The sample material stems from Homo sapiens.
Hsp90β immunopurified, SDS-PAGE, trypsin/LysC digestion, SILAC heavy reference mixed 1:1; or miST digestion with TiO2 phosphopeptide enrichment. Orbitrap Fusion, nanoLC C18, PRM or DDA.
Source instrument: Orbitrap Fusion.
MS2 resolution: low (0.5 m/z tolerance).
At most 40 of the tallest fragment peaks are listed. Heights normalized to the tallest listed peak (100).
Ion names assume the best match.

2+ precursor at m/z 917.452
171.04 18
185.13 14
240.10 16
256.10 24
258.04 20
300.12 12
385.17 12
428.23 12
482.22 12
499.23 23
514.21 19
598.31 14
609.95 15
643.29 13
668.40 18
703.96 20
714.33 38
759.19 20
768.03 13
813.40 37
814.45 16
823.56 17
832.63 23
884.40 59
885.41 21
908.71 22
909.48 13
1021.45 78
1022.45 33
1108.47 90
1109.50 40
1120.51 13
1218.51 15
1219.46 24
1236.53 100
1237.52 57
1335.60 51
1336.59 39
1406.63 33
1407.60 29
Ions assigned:
m/z 171.04: b2
m/z 185.13: y1
m/z 256.10: y2
m/z 300.12: b3
m/z 385.17: y3
m/z 428.23: b4
m/z 482.22: b5-17
m/z 499.23: b5
m/z 514.21: y4
m/z 598.31: b6
m/z 609.95: y11-18^2
m/z 643.29: y5
m/z 668.40: y12^2
m/z 703.96: y13^2
m/z 714.33: y6
m/z 768.03: y14^2
m/z 813.40: b8 or y7
m/z 823.56: y15-18^2
m/z 832.63: y15^2
m/z 884.40: y8
m/z 885.41: y8 iso1
m/z 908.71: p-18^2
m/z 1021.45: y9
m/z 1022.45: y9 iso1
m/z 1108.47: y10
m/z 1109.50: y10 iso1
m/z 1120.51: b11
m/z 1218.51: y11-18
m/z 1219.46: y11-17
m/z 1236.53: y11
m/z 1237.52: y11 iso1
m/z 1335.60: y12
m/z 1336.59: y12 iso1
m/z 1406.63: y13
m/z 1407.60: y13 iso1
Peptide: GIEQAVQSHAVAEEEAR(+10.01)
ID confidence: very strong, 99%
Mods: a heavy SILAC label on R17
Elemental formula: C69[13C]6H122N20[15N]4O29
Calculated monoisotopic mass: 1832.8892 Da
Intensity explained: 93%
Backbone bonds with an ion: 14 of 16
Protein: MICOS complex subunit MIC60 (IMMT, Q16891)
Residues the ladder does not order: G1-I2, A10-V11